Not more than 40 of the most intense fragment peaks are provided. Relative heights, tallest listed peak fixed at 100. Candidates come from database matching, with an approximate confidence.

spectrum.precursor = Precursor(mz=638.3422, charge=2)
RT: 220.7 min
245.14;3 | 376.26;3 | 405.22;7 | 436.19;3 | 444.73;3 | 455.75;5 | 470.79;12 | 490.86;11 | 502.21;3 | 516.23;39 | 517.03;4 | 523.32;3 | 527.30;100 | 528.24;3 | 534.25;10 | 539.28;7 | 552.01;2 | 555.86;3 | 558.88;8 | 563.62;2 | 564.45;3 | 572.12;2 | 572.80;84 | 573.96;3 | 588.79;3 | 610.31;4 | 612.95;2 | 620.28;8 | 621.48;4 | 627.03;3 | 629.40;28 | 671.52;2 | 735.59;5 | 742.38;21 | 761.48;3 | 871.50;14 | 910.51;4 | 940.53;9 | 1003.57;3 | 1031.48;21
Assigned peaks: y2 = 245.14, y3 = 405.22, y4 = 534.25, b5 = 742.38, b6 = 871.50, b7 = 1031.48, y4-H2O = 516.23, a7 = 1003.57, parent-H2O^2 = 629.40
Sequences that fit:
- (tmt)-INDAVEC(cam)LL (0.98)
Molecular formula: C52[13C]4H95N12[15N]O18S; Theoretical neutral mass: 1274.6743 Da; Matched intensity: 32%; Bonds covered: 3 of 8; Order taken from the database: I1-V5

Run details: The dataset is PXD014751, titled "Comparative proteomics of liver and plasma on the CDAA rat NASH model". Material from Rattus norvegicus was analysed. Conditions of this sample: strain: Han Wistar (RjHan:WI); time: 12 weeks on diet; diet: CDAA and CSAA animals mixed in one TMT plex. The protease here was trypsin. Which instrument and fragmentation? Orbitrap Fusion Lumos and CID. The fragment scans are low resolution (about ±0.5 m/z).